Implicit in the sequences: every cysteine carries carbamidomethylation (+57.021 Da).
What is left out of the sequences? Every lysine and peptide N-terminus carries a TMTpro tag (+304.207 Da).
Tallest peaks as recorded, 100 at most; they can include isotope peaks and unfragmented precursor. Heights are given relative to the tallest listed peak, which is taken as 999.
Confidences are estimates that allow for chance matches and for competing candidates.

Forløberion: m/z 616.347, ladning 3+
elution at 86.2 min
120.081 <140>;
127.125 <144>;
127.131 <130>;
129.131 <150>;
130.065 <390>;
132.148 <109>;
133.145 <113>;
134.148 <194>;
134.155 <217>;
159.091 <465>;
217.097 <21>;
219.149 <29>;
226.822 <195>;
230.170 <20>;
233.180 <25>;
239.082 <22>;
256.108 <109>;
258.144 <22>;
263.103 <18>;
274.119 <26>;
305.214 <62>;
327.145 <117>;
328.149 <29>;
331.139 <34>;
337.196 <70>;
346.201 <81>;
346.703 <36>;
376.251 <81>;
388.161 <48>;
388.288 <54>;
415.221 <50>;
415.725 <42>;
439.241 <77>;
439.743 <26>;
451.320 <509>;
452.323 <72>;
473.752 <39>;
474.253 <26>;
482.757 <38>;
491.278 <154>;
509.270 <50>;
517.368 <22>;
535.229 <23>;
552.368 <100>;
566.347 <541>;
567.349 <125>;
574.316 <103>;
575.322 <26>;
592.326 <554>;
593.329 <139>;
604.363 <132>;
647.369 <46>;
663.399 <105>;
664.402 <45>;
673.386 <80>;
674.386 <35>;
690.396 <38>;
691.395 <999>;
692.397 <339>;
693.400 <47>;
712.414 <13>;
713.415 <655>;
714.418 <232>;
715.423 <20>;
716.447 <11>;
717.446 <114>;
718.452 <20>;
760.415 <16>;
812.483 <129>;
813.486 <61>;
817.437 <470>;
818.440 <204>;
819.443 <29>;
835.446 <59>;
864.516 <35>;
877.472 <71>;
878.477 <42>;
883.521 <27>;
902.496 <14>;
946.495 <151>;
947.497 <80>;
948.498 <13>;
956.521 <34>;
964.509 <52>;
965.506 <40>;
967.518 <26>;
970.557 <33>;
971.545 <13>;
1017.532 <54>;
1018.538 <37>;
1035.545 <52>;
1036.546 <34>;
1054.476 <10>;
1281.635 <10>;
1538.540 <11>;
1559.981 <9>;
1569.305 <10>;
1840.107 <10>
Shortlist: {"ADTVWSAVFDK": "near certain, 99%"}
Modified residues: only the fixed ones; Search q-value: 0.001; Protein's organism: Bdellovibrio bacteriovorus
Matched peaks:
691.395  b4
713.415  y3
592.326  b3
566.347  y2
451.320  y1
159.091  immonium W
692.397  b4 M+1
714.418  y3 M+1
134.155  tag reporter
134.148  tag reporter
491.278  b2
946.495  b6-H2O
129.131  tag reporter
127.125  tag reporter
120.081  immonium F
593.329  b3 M+1
127.131  tag reporter
812.483  y4
567.349  y2 M+1
133.145  tag reporter
256.108  internal WS-H2O
132.148  tag reporter
663.399  a4
574.316  b3-H2O
376.251  b1
673.386  b4-H2O
947.497  b6-H2O M+1
452.323  y1 M+1
877.472  b5
305.214  tag ion
813.486  y4 M+1
1017.532  b7-H2O
964.509  b6
1035.545  b7
693.400  b4 M+2
664.402  a4 M+1
878.477  b5 M+1
965.506  b6 M+1
1018.538  b7-H2O M+1
674.386  b4-H2O M+1
1036.546  b7 M+1
970.557  y6
883.521  y5
575.322  b3-H2O M+1
274.119  internal WS
258.144  internal SAV
715.423  y3 M+2
263.103  internal FD
948.498  b6-H2O M+2

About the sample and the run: Digest: trypsin. Source instrument: Orbitrap Fusion Lumos.